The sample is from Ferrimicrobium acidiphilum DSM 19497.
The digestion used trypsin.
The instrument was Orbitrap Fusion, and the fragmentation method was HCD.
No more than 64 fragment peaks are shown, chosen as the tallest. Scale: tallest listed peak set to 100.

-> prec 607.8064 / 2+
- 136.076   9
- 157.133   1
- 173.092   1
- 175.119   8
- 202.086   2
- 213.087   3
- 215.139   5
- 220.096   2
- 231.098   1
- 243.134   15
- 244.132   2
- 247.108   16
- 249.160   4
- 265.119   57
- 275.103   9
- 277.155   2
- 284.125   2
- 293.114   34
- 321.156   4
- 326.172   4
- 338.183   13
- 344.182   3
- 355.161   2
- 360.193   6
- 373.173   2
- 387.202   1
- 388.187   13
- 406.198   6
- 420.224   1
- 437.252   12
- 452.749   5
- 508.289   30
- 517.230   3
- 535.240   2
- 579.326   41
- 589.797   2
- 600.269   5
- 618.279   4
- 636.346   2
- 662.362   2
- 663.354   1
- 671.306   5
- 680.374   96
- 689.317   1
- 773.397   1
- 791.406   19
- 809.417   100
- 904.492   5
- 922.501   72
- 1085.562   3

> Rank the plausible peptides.
EYLETAAVYR (confidence 99%)

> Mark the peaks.
175.119 is y1 +R, 338.183 is y2 +Y, 437.252 is y3 +V, 508.289 is y4 +A, 579.326 is y5 +A, 680.374 is y6 +T, 809.417 is y7 +E, 922.501 is y8 +L, 1085.562 is y9 +Y, 293.114 is b2 +EY, 406.198 is b3 +L, 535.240 is b4 +E, 321.156 is y2-17, 420.224 is y3-17, 662.362 is y6-18, 791.406 is y7-18, 904.492 is y8-18, 452.749 is y8-18^2, 275.103 is b2-18, 388.187 is b3-18, 517.230 is b4-18, 618.279 is b5-18, 689.317 is b6-18, 265.119 is a2, 173.092 is TA internal, 213.087 is ET-18 internal, 215.139 is LE-28 internal, 231.098 is ET internal, 243.134 is LE internal, 244.132 is TAA internal, 249.160 is YL-28 internal, 277.155 is YL internal, 326.172 is LET-18 internal, 344.182 is LET internal, 373.173 is ETAA internal, 136.076 is immonium Y

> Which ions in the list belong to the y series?
y1, y2, y3, y4, y5, y6, y7, y8 and y9.